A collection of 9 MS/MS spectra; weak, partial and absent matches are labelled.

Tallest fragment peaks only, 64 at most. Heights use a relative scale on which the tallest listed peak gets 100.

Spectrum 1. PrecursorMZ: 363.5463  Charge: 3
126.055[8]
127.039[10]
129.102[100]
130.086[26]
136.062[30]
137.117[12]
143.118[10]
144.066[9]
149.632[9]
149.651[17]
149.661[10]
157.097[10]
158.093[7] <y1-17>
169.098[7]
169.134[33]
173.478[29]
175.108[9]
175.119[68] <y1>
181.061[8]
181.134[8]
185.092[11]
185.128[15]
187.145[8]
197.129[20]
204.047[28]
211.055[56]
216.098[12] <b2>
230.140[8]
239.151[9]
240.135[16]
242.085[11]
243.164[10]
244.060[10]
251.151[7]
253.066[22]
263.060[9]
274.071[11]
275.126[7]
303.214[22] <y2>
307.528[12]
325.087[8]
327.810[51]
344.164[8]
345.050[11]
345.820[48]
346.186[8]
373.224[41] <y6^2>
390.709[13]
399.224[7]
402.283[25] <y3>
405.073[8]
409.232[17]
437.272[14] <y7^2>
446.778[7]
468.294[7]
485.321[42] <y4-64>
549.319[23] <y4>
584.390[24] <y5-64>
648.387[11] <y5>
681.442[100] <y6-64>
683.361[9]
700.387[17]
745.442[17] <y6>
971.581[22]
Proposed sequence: SQKPVM[+15.9949]VKR 99%
Share of listed intensity explained: 32%
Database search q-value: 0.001
Neutral mass: 1087.617 Da

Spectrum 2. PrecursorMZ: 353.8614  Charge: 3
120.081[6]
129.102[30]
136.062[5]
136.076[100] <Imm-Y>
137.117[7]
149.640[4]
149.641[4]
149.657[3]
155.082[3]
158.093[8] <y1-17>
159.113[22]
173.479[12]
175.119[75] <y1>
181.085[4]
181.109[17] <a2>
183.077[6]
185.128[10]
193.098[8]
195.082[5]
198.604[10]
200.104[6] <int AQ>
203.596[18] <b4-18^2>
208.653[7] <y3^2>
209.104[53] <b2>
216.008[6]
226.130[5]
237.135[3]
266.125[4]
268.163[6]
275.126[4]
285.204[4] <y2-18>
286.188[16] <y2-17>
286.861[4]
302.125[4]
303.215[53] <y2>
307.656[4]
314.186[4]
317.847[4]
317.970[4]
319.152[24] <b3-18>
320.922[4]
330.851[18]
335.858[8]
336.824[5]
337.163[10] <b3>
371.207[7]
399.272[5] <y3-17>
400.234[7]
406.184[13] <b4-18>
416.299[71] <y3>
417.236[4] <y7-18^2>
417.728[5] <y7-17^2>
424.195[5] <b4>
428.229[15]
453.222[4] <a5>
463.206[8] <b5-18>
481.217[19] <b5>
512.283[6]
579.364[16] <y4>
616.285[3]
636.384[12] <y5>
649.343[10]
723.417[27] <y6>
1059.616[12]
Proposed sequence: HAQSGYLKR 99%
Share of listed intensity explained: 67%
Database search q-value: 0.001
Neutral mass: 1058.562 Da

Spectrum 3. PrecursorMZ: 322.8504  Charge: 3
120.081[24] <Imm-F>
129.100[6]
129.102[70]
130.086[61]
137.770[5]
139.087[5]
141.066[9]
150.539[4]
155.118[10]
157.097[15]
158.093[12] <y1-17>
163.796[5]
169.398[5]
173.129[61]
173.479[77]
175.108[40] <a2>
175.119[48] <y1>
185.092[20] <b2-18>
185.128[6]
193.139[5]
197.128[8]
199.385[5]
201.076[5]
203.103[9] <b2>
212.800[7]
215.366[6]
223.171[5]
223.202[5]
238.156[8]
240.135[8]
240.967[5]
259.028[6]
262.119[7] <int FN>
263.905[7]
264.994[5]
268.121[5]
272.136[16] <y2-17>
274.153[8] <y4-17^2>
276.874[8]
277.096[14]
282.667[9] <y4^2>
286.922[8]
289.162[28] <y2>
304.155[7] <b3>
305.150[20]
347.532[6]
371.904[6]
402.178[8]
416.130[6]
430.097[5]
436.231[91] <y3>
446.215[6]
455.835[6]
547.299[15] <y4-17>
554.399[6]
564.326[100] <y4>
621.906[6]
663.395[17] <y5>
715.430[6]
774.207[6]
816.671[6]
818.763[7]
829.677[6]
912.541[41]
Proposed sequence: TTTVKFNR 99%
Share of listed intensity explained: 43%
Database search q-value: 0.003
Neutral mass: 965.529 Da

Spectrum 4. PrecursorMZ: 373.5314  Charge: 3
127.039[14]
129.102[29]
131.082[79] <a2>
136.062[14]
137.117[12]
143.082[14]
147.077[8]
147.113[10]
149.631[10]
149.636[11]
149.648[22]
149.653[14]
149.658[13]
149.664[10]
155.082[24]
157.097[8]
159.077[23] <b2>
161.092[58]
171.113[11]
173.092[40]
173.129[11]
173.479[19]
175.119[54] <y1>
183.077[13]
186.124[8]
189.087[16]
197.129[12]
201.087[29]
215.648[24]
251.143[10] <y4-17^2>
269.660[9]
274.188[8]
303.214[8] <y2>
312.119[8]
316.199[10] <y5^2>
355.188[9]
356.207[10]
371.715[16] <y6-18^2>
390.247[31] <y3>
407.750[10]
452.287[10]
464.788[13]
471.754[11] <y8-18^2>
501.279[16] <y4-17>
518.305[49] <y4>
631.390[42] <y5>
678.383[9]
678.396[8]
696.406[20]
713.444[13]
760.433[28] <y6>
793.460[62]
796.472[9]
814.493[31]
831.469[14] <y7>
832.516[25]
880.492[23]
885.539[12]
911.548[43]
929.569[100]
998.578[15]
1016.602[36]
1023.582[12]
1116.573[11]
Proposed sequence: SAEAELQSKR 99%
Share of listed intensity explained: 29%
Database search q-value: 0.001
Neutral mass: 1117.572 Da

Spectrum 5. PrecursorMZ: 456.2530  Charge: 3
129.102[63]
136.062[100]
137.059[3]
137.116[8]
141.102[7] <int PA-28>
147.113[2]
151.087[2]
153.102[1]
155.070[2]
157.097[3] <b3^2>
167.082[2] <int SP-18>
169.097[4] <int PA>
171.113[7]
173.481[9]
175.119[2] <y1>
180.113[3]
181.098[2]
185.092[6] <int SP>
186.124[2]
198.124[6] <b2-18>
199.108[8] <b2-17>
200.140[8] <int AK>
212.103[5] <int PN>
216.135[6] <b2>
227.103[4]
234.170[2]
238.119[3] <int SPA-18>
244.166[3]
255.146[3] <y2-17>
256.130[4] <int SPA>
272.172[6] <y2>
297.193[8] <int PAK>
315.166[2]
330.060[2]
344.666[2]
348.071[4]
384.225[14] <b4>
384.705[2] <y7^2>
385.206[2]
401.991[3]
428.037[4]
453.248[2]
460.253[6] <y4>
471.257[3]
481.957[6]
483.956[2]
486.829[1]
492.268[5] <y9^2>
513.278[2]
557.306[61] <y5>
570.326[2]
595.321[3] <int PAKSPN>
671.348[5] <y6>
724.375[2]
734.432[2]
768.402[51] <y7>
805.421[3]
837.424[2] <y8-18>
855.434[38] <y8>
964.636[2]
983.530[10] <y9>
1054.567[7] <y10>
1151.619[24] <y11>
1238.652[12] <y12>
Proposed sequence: KSPAKSPNPSTPR 99%
Share of listed intensity explained: 55%
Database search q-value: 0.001
Neutral mass: 1365.737 Da

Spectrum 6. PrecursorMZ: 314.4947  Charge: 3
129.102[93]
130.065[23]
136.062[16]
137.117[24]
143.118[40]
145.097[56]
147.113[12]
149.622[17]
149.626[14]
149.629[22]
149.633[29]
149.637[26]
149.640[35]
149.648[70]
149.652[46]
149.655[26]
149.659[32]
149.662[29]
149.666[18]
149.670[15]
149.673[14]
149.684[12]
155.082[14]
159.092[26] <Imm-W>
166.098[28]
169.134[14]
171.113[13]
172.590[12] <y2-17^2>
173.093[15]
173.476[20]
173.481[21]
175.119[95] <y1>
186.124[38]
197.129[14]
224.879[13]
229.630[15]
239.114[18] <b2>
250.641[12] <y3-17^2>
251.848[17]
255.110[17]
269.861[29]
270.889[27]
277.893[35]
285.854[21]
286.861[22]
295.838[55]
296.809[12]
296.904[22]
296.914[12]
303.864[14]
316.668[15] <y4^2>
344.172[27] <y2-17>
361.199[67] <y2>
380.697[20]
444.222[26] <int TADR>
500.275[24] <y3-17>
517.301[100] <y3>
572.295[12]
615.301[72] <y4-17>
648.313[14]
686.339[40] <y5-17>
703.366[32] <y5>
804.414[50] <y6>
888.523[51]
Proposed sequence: HTADRWR 99%
Share of listed intensity explained: 33%
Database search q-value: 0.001
Neutral mass: 940.462 Da

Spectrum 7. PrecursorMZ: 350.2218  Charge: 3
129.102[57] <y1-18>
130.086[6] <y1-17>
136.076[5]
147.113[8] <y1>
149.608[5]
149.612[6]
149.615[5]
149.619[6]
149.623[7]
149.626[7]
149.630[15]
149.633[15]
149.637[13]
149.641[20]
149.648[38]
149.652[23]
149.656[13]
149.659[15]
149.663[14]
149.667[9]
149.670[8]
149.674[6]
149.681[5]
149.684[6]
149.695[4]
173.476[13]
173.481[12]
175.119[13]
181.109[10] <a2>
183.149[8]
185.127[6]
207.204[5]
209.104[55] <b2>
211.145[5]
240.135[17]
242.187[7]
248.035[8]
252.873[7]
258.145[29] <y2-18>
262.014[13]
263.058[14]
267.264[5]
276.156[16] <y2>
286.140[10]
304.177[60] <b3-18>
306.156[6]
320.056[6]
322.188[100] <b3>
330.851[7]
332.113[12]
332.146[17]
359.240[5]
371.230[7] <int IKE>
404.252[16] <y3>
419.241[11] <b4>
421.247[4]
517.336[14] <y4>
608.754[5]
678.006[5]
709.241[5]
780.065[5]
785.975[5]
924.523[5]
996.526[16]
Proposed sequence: HAIPIIKEK 99%
Share of listed intensity explained: 44%
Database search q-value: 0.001
Neutral mass: 1047.644 Da

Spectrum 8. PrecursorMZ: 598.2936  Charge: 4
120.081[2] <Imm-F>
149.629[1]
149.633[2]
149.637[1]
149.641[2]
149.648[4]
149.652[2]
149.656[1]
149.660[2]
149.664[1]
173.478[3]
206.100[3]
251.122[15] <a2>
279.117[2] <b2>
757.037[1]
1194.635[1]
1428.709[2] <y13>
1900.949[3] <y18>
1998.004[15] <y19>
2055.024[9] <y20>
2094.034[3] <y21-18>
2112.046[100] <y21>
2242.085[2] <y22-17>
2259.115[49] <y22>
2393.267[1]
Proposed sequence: MFGGPGTASRPSSSRSYVTTSTR 90%
Share of listed intensity explained: 88%
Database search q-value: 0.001
Neutral mass: 2389.145 Da

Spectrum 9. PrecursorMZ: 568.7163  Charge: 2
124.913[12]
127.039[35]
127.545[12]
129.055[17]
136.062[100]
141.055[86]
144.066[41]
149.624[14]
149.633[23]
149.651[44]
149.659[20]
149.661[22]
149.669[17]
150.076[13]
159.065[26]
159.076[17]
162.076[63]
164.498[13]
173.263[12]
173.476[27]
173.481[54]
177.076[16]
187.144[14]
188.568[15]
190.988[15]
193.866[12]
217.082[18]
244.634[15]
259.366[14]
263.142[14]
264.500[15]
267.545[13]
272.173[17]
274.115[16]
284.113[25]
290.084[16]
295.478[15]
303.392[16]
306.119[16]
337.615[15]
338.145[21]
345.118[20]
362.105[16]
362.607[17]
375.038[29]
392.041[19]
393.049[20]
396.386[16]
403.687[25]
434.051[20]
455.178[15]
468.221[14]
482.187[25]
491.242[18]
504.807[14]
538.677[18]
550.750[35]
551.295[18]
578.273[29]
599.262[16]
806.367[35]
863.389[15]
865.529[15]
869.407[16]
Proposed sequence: unassigned
Neutral mass: 1135.418 Da

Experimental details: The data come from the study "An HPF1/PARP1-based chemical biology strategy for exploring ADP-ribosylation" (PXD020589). This sample is of Homo sapiens origin. The study develops a chemoenzymatic method, based on the HPF1/PARP1 serine ADP-ribosylation writer complex, to make site-specifically ADP-ribosylated peptides and uses them to raise antibodies against mono-ADP-ribosylation. The antibodies and SILAC proteomics with or without PARG treatment are used to map mono- and poly-ADP-ribosylation sites on histones, PARP1 and U2OS cell proteins after DNA damage. The proteins had been digested by trypsin. These are deconvoluted peaks, so an ion of higher charge, the precursor included, can appear at its 1+ m/z.